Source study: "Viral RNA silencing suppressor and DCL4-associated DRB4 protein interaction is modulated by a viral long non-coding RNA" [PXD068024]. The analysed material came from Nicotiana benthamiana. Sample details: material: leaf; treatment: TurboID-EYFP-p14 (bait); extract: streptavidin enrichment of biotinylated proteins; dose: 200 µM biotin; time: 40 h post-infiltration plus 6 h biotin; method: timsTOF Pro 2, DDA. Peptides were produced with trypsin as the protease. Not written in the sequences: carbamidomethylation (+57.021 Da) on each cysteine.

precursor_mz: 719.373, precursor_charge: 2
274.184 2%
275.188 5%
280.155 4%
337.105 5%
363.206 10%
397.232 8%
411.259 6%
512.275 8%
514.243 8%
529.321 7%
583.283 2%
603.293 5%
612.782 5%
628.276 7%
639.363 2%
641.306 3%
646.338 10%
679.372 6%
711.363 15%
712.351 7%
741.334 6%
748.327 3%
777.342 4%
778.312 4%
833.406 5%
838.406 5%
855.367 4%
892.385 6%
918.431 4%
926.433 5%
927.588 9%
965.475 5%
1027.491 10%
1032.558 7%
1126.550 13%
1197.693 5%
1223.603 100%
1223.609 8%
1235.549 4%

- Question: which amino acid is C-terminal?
  Arginine, written R.

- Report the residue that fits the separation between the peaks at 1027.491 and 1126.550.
  A residue mass of 99.068, that of valine (V), matches the observed gap of 99.059.

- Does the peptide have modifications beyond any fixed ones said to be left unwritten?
  The answer is no.

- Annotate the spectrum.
  y2 +VR 274.184 | y5 +HGD 583.283 | y6 +E 712.351 | y8 +VD 926.433 | y9 +T 1027.491 | y9++ 514.243 | y10 +V 1126.550 | y11 +P 1223.603 | b4 411.259 | y11-H2O++ 603.293 | int. PVTVD 512.275

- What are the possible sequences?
  TLPVTVDEHGDVR
Reliability: 99%

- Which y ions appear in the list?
  y2, y5, y6, y8, y9, y10 and y11.